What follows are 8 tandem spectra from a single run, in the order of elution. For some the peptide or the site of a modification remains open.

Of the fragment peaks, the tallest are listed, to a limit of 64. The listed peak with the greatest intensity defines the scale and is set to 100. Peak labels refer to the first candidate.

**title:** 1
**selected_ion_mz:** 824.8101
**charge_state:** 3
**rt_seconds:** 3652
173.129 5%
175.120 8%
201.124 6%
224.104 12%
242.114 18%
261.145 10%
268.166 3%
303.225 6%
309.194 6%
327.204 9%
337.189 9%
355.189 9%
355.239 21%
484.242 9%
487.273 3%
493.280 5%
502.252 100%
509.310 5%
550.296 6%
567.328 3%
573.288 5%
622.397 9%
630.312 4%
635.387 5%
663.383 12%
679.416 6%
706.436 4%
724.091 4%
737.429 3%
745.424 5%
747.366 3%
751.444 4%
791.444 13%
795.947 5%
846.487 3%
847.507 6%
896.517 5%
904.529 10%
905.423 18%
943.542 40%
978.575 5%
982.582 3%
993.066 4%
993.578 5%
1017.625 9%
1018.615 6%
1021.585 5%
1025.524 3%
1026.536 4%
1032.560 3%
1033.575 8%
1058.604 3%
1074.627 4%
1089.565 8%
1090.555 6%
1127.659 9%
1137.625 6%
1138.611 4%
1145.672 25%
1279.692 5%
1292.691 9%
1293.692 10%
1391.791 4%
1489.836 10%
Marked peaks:
* 175.120 = y(1)
* 487.273 = b(5)
* 724.091 = y(20)+++
* 745.424 = y(14)++
* 795.947 = y(15)++
* 846.487 = y(7)
* 943.542 = y(8)
* 982.582 = b(9)
* 993.066 = y(18)++
* 1021.585 = y(19)++
* 1137.625 = y(10)
* 1279.692 = y(12)
* 1391.791 = b(14)
* 1489.836 = y(14)
Top candidate: MGLKGPLK(+56.03)TPIAAGHPSMNLLLR as its M+1 isotope
Est. probability: 40%
Alternatives: something unlisted (60%)

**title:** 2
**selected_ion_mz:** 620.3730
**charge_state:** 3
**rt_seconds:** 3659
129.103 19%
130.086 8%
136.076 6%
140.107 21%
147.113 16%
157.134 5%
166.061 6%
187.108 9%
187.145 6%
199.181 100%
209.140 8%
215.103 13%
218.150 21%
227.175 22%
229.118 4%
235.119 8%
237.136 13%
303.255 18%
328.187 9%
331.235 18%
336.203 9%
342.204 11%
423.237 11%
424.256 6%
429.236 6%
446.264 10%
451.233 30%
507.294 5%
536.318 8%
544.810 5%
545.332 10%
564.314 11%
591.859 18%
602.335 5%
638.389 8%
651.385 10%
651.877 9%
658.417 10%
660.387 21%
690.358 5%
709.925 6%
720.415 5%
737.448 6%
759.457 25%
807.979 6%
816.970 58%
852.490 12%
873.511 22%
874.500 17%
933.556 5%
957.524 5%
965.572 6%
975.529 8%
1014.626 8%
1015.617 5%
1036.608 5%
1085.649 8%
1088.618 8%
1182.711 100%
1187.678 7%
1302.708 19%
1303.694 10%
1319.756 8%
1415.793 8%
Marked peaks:
* 129.103 = y(1)-H2O
* 130.086 = y(1)-NH3
* 147.113 = y(1)
* 187.108 = int DV-CO
* 199.181 = a(2)
* 209.140 = int VH-CO
* 215.103 = int DV
* 218.150 = y(2)
* 227.175 = b(2)
* 229.118 = int LD
* 235.119 = int HP
* 237.136 = int VH
* 328.187 = int LDV
* 331.235 = y(3)
* 336.203 = int VVH
* 342.204 = b(3)
* 424.256 = int PAAK(+56.03)
* 429.236 = y(4)-NH3
* 446.264 = y(4)
* 451.233 = int DVVH
* 545.332 = y(5)
* 591.859 = y(11)++
* 638.389 = int PAAK(+56.03)TL
* 651.385 = y(12)-H2O++
* 651.877 = y(12)-NH3++
* 658.417 = y(6)
* 660.387 = y(12)++
* 709.925 = y(13)++
* 759.457 = y(7)
* 807.979 = y(15)-H2O++
* 816.970 = y(15)++
* 873.511 = y(16)++
* 1014.626 = y(9)
* 1085.649 = y(10)
* 1182.711 = y(11)
* 1319.756 = y(12)
Top candidate: LLDVVHPAAK(+56.03)TLVDIAK
Est. probability: 85%
Alternatives: something unlisted (15%)

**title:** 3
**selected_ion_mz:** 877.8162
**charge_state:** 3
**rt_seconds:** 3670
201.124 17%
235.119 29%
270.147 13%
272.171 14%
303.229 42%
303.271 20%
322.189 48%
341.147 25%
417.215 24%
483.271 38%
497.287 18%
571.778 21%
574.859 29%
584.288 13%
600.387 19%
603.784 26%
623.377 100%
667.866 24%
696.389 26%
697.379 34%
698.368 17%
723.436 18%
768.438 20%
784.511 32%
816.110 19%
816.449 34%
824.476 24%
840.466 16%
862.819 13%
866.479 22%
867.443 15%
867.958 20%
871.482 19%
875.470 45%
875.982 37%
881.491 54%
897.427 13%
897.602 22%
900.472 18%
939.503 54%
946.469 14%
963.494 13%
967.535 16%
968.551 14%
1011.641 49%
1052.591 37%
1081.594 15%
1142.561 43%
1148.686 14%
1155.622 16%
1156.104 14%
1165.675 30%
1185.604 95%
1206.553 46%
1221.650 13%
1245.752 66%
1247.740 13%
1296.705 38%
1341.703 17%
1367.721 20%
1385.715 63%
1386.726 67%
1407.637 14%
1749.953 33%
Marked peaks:
* 272.171 = y(2)
* 322.189 = b(3)
* 341.147 = int PEN
* 483.271 = y(4)
* 584.288 = b(5)
* 667.866 = b(11)++
* 696.389 = y(6)
* 697.379 = b(6)
* 816.110 = y(20)+++
* 816.449 = y(20)+++ isotope
* 824.476 = y(7)
* 866.479 = y(15)-H2O++
* 871.482 = precursor-H2O+++
* 875.470 = y(15)++
* 881.491 = b(7)
* 939.503 = y(8)
* 967.535 = y(16)++
* 1052.591 = y(9)
* 1081.594 = y(18)++
* 1165.675 = y(10)
* 1221.650 = b(10)
* 1296.705 = y(11)
* 1749.953 = y(15)
Top candidate: IAHFDLK(+56.03)PENIMLLDKNVPNPR as its M+1 isotope
Est. probability: 90%
Alternatives: n/a

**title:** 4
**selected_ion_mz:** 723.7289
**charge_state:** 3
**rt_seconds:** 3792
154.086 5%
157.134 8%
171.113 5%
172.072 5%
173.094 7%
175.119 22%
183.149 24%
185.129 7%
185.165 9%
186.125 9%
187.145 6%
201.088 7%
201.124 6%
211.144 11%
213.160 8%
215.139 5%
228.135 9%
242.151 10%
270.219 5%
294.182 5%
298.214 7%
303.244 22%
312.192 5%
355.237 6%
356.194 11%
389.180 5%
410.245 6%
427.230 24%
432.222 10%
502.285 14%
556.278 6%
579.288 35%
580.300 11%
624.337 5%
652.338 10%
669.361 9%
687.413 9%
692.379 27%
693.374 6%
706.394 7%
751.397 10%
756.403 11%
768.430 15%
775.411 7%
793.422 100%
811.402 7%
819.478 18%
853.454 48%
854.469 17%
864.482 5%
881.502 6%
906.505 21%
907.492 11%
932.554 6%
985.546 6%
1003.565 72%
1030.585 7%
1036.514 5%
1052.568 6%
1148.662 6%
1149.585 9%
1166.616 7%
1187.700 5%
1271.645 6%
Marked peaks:
* 172.072 = int NG
* 173.094 = a(2)
* 175.119 = y(1)
* 183.149 = int PI-CO
* 185.165 = int LV-CO
* 187.145 = int IT-CO
* 201.088 = b(2)
* 211.144 = int PI
* 213.160 = int LV
* 215.139 = int IT
* 228.135 = int IN
* 242.151 = int GK(+56.03)
* 270.219 = int K(+56.03)L-CO
* 294.182 = int PIT-H2O
* 298.214 = int K(+56.03)L
* 312.192 = int PIT
* 355.237 = int GK(+56.03)L
* 356.194 = int NGK(+56.03)
* 432.222 = y(3)
* 502.285 = y(8)++
* 556.278 = b(5)
* 579.288 = y(4)
* 652.338 = b(6)-NH3
* 669.361 = b(6)
* 692.379 = y(5)
* 751.397 = b(7)-NH3
* 768.430 = b(7)
* 775.411 = y(6)-H2O
* 793.422 = y(6)
* 864.482 = b(8)-NH3
* 881.502 = b(8)
* 906.505 = y(7)
* 985.546 = y(8)-H2O
* 1003.565 = y(8)
* 1052.568 = b(10)
* 1149.585 = b(11)-NH3
* 1166.616 = b(11)
* 1271.645 = y(11)-NH3
Top candidate: AENGK(+56.03)LVINGNPITIFQER
Est. probability: 85%
Alternatives: something unlisted (15%)

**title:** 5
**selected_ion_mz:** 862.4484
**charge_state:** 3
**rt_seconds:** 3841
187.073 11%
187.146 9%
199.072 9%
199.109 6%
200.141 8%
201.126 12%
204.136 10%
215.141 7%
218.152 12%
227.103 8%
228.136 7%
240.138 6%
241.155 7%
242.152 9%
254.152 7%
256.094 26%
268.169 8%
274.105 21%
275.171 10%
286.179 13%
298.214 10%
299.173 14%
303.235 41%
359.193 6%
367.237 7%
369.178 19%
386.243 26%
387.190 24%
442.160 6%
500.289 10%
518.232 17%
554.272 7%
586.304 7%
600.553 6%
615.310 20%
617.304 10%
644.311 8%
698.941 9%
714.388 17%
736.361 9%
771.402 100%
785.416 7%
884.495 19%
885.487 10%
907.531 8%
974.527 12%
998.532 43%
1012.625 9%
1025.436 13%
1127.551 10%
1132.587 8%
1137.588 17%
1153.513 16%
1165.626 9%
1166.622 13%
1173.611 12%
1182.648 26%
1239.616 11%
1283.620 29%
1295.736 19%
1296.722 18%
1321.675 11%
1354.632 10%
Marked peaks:
* 187.073 = b(2)
* 187.146 = int TI-CO
* 200.141 = y(2)-H2O
* 201.126 = y(2)-NH3
* 215.141 = int TI
* 218.152 = y(2)
* 228.136 = int NI
* 240.138 = int PAA
* 256.094 = b(3)-H2O
* 268.169 = int ATI-H2O
* 274.105 = b(3)
* 286.179 = int ATI
* 298.214 = int LK(+56.03)
* 299.173 = int K(+56.03)N
* 359.193 = a(4)
* 369.178 = b(4)-H2O
* 386.243 = y(4)
* 387.190 = b(4)
* 500.289 = y(5)
* 518.232 = b(5)
* 615.310 = y(6)
* 617.304 = b(6)
* 714.388 = y(7)
* 771.402 = y(8)
* 785.416 = b(15)-NH3++
* 884.495 = y(9)
* 998.532 = y(10)
* 1165.626 = y(11)-NH3
* 1166.622 = y(11)-NH3 isotope
* 1182.648 = y(11)
* 1295.736 = y(12)
Top candidate: DASLMVTNDGATILK(+56.03)NIGVDNPAAK as its M+1 isotope
Est. probability: 85%
Alternatives: something unlisted (15%)

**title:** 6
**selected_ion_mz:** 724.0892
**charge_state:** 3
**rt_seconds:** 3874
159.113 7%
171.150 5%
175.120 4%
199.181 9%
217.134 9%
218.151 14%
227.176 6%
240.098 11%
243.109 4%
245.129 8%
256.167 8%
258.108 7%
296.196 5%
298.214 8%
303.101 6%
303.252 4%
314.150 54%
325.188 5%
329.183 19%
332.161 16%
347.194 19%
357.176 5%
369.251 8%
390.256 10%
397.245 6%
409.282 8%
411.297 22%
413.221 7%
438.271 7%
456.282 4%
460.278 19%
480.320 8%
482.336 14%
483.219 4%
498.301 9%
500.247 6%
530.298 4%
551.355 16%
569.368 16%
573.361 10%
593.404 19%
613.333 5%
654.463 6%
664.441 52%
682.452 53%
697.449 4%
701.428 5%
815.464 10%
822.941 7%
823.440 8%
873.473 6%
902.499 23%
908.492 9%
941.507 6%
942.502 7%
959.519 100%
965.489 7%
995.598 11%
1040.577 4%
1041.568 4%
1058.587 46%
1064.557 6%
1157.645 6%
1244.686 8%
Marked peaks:
* 199.181 = a(2)
* 217.134 = int PF-CO
* 218.151 = y(2)
* 227.176 = b(2)
* 243.109 = int NQ
* 245.129 = int PF
* 256.167 = int K(+56.03)A
* 298.214 = int LK(+56.03)
* 314.150 = int PFS-H2O
* 329.183 = y(3)-H2O
* 332.161 = int PFS
* 347.194 = y(3)
* 369.251 = int LK(+56.03)A
* 390.256 = b(7)++
* 411.297 = b(3)
* 456.282 = int LK(+56.03)AS
* 460.278 = y(4)
* 482.336 = b(4)
* 498.301 = b(9)-H2O++
* 530.298 = int PFSVV
* 551.355 = b(5)-H2O
* 569.368 = b(5)
* 573.361 = y(5)
* 664.441 = b(6)-H2O
* 682.452 = b(6)
* 701.428 = y(6)
* 815.464 = y(7)
* 902.499 = y(8)
* 941.507 = y(9)-H2O
* 959.519 = y(9)
* 995.598 = b(9)-H2O
* 1040.577 = y(10)-H2O
* 1041.568 = y(10)-NH3
* 1058.587 = y(10)
* 1157.645 = y(11)
* 1244.686 = y(12)
Top candidate: LLK(+56.03)ASIPFSVVGSNQLIEAK
Est. probability: 90%
Alternatives: n/a

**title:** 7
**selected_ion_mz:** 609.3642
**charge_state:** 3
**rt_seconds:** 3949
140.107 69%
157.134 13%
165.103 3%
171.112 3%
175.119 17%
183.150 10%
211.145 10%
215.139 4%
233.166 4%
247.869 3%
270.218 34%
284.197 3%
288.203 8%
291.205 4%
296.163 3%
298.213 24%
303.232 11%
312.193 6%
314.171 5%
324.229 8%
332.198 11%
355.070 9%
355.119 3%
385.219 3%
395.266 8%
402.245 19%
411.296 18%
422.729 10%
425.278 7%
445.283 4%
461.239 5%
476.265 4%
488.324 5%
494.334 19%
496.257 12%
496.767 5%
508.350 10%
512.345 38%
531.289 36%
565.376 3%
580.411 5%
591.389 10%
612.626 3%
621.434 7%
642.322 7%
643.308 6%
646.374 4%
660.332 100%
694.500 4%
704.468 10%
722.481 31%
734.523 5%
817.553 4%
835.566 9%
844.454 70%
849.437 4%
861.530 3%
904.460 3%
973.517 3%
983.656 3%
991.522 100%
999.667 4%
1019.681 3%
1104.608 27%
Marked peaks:
* 157.134 = a(1)
* 175.119 = y(1)
* 183.150 = int PI-CO
* 211.145 = int PI
* 215.139 = int LT
* 270.218 = a(2)
* 288.203 = y(2)
* 296.163 = int K(+56.03)E-H2O
* 298.213 = b(2)
* 312.193 = int LTP
* 314.171 = int K(+56.03)E
* 324.229 = int PII
* 332.198 = int FK(+56.03)
* 385.219 = y(3)-NH3
* 402.245 = y(3)
* 411.296 = b(3)
* 422.729 = y(6)++
* 425.278 = int ILTP
* 445.283 = int IFK(+56.03)
* 461.239 = int FK(+56.03)E
* 494.334 = b(4)-H2O
* 512.345 = b(4)
* 531.289 = y(4)
* 591.389 = b(5)-H2O
* 642.322 = y(5)-H2O
* 643.308 = y(5)-NH3
* 660.332 = y(5)
* 704.468 = b(6)-H2O
* 722.481 = b(6)
* 817.553 = b(7)-H2O
* 835.566 = b(7)
* 844.454 = y(6)
* 973.517 = y(7)-H2O
* 991.522 = y(7)
* 1104.608 = y(8)
Top candidate: K(+56.03)ILTPIIFK(+56.03)EENLR
Est. probability: 75%
Alternatives: (+56.03)-KILTPIIFK(+56.03)EENLR (15%)
Positional isomers that this scan does not fully resolve.

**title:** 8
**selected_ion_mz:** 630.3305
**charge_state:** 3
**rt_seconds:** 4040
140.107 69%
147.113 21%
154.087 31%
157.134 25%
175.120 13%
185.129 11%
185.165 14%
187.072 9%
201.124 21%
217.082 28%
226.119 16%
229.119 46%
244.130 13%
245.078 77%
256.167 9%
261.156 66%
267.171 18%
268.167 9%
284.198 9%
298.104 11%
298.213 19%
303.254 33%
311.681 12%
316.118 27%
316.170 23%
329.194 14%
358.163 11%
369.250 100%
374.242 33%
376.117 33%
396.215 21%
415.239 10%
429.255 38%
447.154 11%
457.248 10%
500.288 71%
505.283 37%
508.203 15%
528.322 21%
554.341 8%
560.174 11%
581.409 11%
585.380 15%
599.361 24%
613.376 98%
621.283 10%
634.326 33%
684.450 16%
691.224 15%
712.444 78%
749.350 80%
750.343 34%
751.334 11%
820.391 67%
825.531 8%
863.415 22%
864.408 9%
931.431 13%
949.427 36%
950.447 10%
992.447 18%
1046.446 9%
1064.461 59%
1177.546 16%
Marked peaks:
* 147.113 = y(1)
* 157.134 = a(2)
* 185.129 = b(2)
* 187.072 = int AD
* 201.124 = int LD-CO
* 217.082 = int DE-CO
* 229.119 = int LD
* 244.130 = y(2)-NH3
* 245.078 = int DE
* 261.156 = y(2)
* 298.213 = int IK(+56.03)
* 316.170 = int K(+56.03)M
* 358.163 = int LDE
* 369.250 = b(3)
* 374.242 = y(3)
* 376.117 = int DEM
* 429.255 = int IK(+56.03)M
* 447.154 = int ADEM
* 500.288 = b(4)
* 505.283 = y(4)
* 528.322 = int K(+56.03)MLV
* 585.380 = a(5)
* 613.376 = b(5)
* 634.326 = y(5)
* 684.450 = a(6)
* 712.444 = b(6)
* 749.350 = y(6)
* 820.391 = y(7)
* 825.531 = b(7)
* 931.431 = y(8)-H2O
* 949.427 = y(8)
* 1046.446 = y(9)-H2O
* 1064.461 = y(9)
* 1177.546 = y(10)
Top candidate: AIK(+56.03)MLVLDEADEMLNK
Est. probability: 90%
Alternatives: n/a

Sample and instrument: Organism of origin: Homo sapiens. The study asks how pediatric glioma histone H3.3 mutations (K27M, G34R, G34V) affect histone modifications alongside aberrant DNA repair. U2OS cells expressing SNAP-tagged wild-type or mutant H3.3 were extracted, and histone bands were profiled for post-translational modifications by label-free LC-MS/MS, with solvent blanks included. Sample details: strain: U2OS; material: cells (histone gel bands from total extract). Protein cleavage by trypsin. Run on Q Exactive HF, fragmented with HCD.